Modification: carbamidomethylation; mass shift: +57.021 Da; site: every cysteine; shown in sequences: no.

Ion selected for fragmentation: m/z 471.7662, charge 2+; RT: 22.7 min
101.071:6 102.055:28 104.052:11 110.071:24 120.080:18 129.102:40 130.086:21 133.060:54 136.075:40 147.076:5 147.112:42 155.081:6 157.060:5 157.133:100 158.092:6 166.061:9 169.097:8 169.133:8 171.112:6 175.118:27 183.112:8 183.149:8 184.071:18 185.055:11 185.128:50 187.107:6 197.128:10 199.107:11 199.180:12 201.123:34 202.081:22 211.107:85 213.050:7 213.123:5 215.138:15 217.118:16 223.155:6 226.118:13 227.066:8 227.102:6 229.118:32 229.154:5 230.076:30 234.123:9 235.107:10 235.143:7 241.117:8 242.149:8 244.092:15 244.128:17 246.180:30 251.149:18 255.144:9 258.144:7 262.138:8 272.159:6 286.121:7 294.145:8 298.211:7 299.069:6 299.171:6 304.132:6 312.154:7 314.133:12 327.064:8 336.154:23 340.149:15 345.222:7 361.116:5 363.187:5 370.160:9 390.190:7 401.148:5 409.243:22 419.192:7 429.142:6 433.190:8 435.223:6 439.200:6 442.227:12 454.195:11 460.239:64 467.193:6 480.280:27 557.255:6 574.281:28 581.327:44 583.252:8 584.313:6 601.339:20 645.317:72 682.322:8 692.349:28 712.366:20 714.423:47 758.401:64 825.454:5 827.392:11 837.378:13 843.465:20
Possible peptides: {"ALIANPTDK": "99%"}
PTMs: none
Molecular formula: C41H71N11O14
Theoretical neutral mass: 941.5182 Da
Precursor error: -0.4 ppm
Matched intensity: 32%
Cleavages seen: 7 of 8
Order not fixed by the main ion series: A1-L2
Peak assignments:
a2: 157.133
y6: 645.317
y7: 758.401
y4: 460.239
b2: 185.128
y1: 147.112
y1-H2O: 129.102
y5: 574.281
y1-NH3: 130.086
y2-H2O: 244.128
internal-PTD: 314.133
y4-H2O: 442.227
y2: 262.138
b3: 298.211
internal-IAN: 299.171
y5-NH3: 557.255
y3: 363.187

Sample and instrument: Enzymatic digestion was performed using trypsin. Instrument = Orbitrap Fusion Lumos; fragmentation = HCD.